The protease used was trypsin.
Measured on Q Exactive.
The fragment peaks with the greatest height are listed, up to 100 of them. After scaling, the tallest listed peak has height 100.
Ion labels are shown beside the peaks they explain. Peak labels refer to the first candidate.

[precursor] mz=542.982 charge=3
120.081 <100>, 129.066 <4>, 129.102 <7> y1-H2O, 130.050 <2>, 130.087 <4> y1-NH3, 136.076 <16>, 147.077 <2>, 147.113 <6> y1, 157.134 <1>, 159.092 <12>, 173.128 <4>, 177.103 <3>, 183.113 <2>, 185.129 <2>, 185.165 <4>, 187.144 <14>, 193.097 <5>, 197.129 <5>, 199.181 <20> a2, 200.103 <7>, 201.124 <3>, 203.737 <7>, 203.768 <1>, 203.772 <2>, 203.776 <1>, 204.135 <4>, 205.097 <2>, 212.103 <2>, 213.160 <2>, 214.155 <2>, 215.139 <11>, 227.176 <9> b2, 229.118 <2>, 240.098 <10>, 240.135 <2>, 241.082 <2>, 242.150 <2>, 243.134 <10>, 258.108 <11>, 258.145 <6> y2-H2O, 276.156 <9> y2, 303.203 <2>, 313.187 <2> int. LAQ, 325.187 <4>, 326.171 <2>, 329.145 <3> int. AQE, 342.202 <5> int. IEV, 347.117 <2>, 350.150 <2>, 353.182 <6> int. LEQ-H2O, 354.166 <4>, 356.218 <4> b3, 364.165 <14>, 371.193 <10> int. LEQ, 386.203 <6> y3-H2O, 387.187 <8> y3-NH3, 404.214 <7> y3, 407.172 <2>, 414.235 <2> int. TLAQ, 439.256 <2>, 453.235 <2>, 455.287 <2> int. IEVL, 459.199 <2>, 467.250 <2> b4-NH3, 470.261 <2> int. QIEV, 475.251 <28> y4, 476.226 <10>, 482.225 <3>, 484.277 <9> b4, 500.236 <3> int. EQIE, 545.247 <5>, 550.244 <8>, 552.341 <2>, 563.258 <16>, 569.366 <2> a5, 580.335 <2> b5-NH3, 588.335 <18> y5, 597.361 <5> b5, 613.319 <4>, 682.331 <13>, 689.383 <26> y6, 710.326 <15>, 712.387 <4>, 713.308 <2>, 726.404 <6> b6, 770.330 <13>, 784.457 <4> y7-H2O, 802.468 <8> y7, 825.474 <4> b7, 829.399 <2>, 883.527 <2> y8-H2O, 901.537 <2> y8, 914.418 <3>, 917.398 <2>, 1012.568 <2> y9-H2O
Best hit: LLEQIEVLTLAQEK
ID confidence: 0.99
Molecular formula: C73H127N17O24; Theoretical neutral mass: 1625.9240 Da; Bond coverage: 12 of 13; Observed mass: 1625.924 Da; Order not fixed by the main ion series: none